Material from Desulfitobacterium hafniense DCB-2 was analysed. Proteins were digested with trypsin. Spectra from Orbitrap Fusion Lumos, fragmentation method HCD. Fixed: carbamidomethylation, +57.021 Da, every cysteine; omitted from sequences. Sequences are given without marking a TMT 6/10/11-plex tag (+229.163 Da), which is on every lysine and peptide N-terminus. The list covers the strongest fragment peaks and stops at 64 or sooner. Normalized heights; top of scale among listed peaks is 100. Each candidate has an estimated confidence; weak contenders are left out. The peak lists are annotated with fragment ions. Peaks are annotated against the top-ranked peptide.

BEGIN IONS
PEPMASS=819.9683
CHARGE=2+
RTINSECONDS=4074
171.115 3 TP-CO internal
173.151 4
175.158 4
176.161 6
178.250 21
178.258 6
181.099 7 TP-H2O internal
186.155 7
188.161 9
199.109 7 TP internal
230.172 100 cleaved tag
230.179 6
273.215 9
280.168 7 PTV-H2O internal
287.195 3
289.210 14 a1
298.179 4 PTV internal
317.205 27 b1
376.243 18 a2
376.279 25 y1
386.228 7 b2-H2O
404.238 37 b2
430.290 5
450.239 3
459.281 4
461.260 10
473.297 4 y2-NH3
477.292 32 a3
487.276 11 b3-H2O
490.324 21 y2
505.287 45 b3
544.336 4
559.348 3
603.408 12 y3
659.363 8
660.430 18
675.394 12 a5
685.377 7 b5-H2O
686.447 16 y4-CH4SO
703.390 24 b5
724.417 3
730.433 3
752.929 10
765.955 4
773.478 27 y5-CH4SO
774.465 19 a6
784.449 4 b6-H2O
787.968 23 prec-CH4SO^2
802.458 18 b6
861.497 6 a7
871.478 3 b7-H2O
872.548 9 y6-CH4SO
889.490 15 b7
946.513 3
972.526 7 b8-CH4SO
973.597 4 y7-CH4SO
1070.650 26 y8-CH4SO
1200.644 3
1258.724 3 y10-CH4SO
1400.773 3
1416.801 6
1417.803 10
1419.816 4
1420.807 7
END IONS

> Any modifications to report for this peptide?
Yes. Reportable: oxidation on M8.

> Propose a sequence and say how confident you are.
* SSTPTVSM(+15.99)LNK | 0.99

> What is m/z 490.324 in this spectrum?
What appears at m/z 490.324 is y2, namely the last 2 residues (NK), charge 1+.

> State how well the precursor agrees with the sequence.
Since the calculated m/z is 819.9605, the error works out to +9.5 ppm.

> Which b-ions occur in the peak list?
b1, b2, b3, b5, b6 and b7.

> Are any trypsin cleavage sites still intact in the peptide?
Missed sites: 0.